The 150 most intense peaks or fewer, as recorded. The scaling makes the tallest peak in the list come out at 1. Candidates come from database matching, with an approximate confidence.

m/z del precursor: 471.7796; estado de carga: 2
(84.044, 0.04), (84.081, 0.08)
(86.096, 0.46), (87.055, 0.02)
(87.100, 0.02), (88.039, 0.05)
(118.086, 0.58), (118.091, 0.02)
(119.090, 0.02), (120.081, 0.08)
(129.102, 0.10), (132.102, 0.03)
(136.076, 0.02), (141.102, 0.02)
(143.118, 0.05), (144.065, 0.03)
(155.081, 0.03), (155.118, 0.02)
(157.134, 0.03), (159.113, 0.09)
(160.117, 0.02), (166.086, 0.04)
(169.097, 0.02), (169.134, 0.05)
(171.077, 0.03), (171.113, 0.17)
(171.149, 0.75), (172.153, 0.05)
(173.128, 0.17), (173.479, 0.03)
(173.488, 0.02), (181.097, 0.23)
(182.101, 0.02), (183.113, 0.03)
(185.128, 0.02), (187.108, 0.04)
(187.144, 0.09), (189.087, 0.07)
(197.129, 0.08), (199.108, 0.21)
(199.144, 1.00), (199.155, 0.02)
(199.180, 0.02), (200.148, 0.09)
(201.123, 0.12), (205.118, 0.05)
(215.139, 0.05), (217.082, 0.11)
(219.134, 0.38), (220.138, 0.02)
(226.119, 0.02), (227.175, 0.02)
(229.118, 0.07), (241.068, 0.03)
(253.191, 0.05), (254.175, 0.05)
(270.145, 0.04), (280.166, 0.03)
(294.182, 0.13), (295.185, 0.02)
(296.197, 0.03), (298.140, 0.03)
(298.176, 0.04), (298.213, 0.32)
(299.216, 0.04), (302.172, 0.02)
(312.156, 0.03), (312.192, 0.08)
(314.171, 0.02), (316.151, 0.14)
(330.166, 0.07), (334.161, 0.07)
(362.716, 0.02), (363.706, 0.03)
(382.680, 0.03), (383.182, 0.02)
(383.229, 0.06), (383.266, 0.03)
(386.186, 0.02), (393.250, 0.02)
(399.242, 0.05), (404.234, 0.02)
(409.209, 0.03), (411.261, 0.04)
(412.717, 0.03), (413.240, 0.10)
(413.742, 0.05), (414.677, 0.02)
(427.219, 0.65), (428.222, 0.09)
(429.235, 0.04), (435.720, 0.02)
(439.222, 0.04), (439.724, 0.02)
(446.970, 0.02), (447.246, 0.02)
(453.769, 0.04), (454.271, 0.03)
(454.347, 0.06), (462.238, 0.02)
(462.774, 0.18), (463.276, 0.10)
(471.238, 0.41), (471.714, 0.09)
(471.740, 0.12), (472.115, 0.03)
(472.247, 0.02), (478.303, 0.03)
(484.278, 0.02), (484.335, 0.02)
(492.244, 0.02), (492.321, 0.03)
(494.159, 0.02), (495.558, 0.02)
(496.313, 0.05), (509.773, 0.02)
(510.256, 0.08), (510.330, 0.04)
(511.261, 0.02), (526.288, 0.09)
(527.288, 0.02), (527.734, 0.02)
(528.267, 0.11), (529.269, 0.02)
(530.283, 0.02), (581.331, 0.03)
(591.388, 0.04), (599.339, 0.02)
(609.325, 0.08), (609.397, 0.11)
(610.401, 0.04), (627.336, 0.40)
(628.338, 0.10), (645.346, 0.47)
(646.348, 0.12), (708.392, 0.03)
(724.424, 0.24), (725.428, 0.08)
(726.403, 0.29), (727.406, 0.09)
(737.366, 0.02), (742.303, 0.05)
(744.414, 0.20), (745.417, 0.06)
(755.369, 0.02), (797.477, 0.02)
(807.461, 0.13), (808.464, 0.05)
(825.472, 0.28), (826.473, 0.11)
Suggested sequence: VVVPTLDTV
Chance of being right: 99%
Elemental formula: C43H75N9O14; Monoisotopic mass: 941.5433 Da; Mass error: +1.4 ppm; Bonds covered: 6 of 8; Species: Homo sapiens; Observed mass: 941.545 Da; Order not fixed by the main ion series: P4-T5
Fragment ions: b2 (199.144), a2 (171.149), internal PTLD (427.219), y1 (118.086), y6 (645.346), imm. L/I (86.096), y6-H2O (627.336), y2 (219.134), b3 (298.213), y7-H2O (726.403), b8 (825.472), b7 (724.424), internal PT-H2O (181.097), internal PT (199.108), y7 (744.414), p-H2O^2 (462.774), internal PT-CO (171.113), y3-H2O (316.151), internal PTL-H2O (294.182), b8-H2O (807.461), y6 isotope (646.348), y2-H2O (201.123), b8 isotope (826.473), internal DT (217.082), internal PTLDT (528.267), b6 (609.397), y6-H2O isotope (628.338), p-H2O^2 isotope (463.276), internal PTLD isotope (428.222), y7-H2O isotope (727.406), internal TL-CO (187.144), b2 isotope (200.148), internal VP (197.129), internal PTL (312.192), b7 isotope (725.428), internal TLD (330.166), internal DT-CO (189.087), internal LD (229.118), y3 (334.161), y7 isotope (745.417), b5 (496.313), a2 isotope (172.153), imm. D (88.039), internal VP-CO (169.134), internal TL (215.139), b8-H2O isotope (808.464), b3 isotope (299.216), b6-H2O (591.388), internal VPT (298.176), y4-H2O (429.235), internal VPTL (411.261), b6 isotope (610.401), internal VPT-H2O (280.166), internal VVP (296.197), internal TLD-H2O (312.156), b5-H2O (478.303), y5-H2O (530.283), imm. L/I isotope (87.100), internal PTLDT isotope (529.269), y1 isotope (119.090), y2 isotope (220.138), y4 (447.246), internal PTL-H2O isotope (295.185), internal PT-H2O isotope (182.101), a8 (797.477)

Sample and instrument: Sample origin: Homo sapiens. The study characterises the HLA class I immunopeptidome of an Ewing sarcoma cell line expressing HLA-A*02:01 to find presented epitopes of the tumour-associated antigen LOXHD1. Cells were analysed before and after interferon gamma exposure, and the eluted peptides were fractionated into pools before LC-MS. Digestion protocol: none (no protease). The instrument was Orbitrap Fusion, and the fragmentation method was HCD.